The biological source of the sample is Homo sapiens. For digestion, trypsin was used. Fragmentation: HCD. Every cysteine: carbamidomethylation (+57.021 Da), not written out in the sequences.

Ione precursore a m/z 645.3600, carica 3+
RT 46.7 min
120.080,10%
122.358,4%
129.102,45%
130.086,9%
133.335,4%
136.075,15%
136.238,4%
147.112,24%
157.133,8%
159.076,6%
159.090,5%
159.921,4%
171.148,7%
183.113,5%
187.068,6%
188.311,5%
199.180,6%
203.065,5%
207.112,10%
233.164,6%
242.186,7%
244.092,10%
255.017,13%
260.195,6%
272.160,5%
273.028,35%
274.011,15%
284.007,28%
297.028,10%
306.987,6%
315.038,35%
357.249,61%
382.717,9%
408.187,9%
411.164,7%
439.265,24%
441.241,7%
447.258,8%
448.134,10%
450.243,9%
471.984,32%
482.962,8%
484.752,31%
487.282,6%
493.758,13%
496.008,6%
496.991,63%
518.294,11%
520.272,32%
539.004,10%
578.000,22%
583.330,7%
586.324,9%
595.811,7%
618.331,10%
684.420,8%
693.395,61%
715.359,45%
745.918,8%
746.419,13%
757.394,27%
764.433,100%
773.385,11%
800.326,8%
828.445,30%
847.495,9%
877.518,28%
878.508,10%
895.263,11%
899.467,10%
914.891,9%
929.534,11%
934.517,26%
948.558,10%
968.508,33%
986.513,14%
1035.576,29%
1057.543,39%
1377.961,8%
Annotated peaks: 147.112 = y1, 693.395 = y6, 764.433 = y7, 382.717 = y7^2, 877.518 = y8, 439.265 = y8^2, 948.558 = y9, 1035.576 = y10, 518.294 = y10^2, 745.918 = y15^2, 578.000 = y17^3, 203.065 = b2, 715.359 = b7, 828.445 = b8, 899.467 = b9, 450.243 = b9^2, 986.513 = b10, 493.758 = b10^2, 1057.543 = b11, 129.102 = y1-18, 130.086 = y1-17, 746.419 = y7-18, 441.241 = b9-18^2, 968.508 = b10-18, 484.752 = b10-18^2, 520.272 = b11-18^2, 159.076 = internal-AS, 242.186 = internal-LK, 272.160 = internal-LAS
Ranking:
1. SDLKAEALASAIASTKVMK 0.99
PTMs: none
Calculated monoisotopic mass: 1933.0554 Da
Mass error: +1.4 ppm
From protein: Armadillo repeat-containing protein 1 (ARMC1, Q9NVT9)
Position in protein: 189-207
Precursor neutral mass: 1933.058 Da